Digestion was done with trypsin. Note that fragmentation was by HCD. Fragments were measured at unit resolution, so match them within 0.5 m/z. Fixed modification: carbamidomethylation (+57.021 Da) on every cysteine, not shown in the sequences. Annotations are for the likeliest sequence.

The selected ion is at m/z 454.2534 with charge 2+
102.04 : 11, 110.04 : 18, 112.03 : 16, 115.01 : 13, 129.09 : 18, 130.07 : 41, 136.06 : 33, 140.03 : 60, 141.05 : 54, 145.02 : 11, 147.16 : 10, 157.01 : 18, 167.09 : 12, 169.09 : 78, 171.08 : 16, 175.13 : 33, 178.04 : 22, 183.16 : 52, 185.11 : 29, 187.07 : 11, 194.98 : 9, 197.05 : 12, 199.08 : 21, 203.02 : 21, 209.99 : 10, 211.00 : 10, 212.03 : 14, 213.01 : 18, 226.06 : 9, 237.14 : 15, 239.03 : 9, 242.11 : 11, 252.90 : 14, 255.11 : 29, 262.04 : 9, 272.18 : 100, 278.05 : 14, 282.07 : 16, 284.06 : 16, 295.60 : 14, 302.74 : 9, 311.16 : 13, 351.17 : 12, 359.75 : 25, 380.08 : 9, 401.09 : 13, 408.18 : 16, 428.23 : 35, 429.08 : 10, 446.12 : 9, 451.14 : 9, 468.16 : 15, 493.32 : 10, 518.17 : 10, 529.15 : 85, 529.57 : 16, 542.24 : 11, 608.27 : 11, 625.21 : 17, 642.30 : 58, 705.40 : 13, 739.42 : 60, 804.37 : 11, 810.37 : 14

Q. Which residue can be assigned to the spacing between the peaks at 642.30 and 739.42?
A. Observed 97.12, residue mass 97.05, matched to proline (P).

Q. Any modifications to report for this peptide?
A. None.

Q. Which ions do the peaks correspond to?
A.
175.13  y1
272.18  y2
401.09  y3
529.15  y5
642.30  y6
739.42  y7
810.37  y8
169.09  b2
255.11  y2-NH3

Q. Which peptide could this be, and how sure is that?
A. PAPLGAEPR
Match confidence: very high, 99%

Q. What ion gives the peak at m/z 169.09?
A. That peak, m/z 169.09, is b2: the first 2 residues (PA), charge 1+.